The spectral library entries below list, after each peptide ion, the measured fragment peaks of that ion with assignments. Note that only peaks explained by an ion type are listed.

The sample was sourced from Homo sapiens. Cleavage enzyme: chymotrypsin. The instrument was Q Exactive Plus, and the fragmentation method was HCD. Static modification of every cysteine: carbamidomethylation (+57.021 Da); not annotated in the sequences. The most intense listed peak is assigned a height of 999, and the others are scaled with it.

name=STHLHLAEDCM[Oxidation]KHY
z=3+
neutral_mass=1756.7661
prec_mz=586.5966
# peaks
(110.071, 999) [imm H] (136.076, 207) [imm Y] (161.092, 113) [a2] (182.081, 143) [y1] (189.087, 96) [b2] (288.647, 93) [b5^2]
(319.140, 262) [y2] (326.145, 182) [b3] (345.190, 165) [b6^2] (380.709, 125) [b7^2] (439.229, 109) [b4] (523.902, 138) [y12^3]
(548.296, 171) [a5] (576.288, 254) [b5] (660.277, 147) [y10^2] (1005.403, 92) [y8-CH4SO] (1069.401, 95) [y8]
Reliability: 99%